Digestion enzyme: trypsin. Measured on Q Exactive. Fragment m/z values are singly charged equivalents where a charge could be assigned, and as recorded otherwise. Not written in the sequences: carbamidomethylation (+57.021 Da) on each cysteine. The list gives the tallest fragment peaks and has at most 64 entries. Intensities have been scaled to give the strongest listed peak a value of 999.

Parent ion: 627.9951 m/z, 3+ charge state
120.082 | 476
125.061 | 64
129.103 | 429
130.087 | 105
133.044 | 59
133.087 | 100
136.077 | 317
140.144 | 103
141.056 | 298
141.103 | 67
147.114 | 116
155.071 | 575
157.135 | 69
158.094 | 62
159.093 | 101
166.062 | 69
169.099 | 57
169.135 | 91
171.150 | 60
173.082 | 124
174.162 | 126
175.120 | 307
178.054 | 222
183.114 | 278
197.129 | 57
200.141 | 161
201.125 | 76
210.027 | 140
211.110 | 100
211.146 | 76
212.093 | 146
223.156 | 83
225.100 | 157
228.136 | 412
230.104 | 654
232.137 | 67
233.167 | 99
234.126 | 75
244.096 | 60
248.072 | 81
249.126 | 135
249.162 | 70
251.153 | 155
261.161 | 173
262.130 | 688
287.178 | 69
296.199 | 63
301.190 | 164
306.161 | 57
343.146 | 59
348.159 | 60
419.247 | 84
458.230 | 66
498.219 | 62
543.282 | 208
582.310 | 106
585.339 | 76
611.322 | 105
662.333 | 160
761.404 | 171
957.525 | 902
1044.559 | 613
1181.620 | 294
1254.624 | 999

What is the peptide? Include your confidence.
LNLSCIHSPVVNELMR - very high

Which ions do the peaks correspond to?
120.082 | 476 ?
125.061 | 64 ?
129.103 | 429 ?
130.087 | 105 ?
133.044 | 59 imm C(cam)
133.087 | 100 ?
136.077 | 317 ?
140.144 | 103 ?
141.056 | 298 ?
141.103 | 67 ?
147.114 | 116 ?
155.071 | 575 ?
157.135 | 69 ?
158.094 | 62 y1-NH3
159.093 | 101 ?
166.062 | 69 ?
169.099 | 57 ?
169.135 | 91 ?
171.150 | 60 ?
173.082 | 124 ?
174.162 | 126 ?
175.120 | 307 y1
178.054 | 222 ?
183.114 | 278 ?
197.129 | 57 ?
200.141 | 161 a2
201.125 | 76 ?
210.027 | 140 ?
211.110 | 100 b2-NH3
211.146 | 76 ?
212.093 | 146 ?
223.156 | 83 ?
225.100 | 157 ?
228.136 | 412 b2
230.104 | 654 ?
232.137 | 67 ?
233.167 | 99 ?
234.126 | 75 ?
244.096 | 60 ?
248.072 | 81 ?
249.126 | 135 ?
249.162 | 70 ?
251.153 | 155 ?
261.161 | 173 ?
262.130 | 688 ?
287.178 | 69 ?
296.199 | 63 PVV internal
301.190 | 164 ?
306.161 | 57 y2
343.146 | 59 ?
348.159 | 60 ?
419.247 | 84 y3
458.230 | 66 ?
498.219 | 62 SCIH internal
543.282 | 208 ?
582.310 | 106 y10-H2O^2+
585.339 | 76 ?
611.322 | 105 ?
662.333 | 160 y5
761.404 | 171 y6
957.525 | 902 y8
1044.559 | 613 y9
1181.620 | 294 y10
1254.624 | 999 ?

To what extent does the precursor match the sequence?
Theoretical m/z = 627.9940, thus error = +1.8 ppm.

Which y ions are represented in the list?
y1, y2, y3, y5, y6, y8, y9 and y10.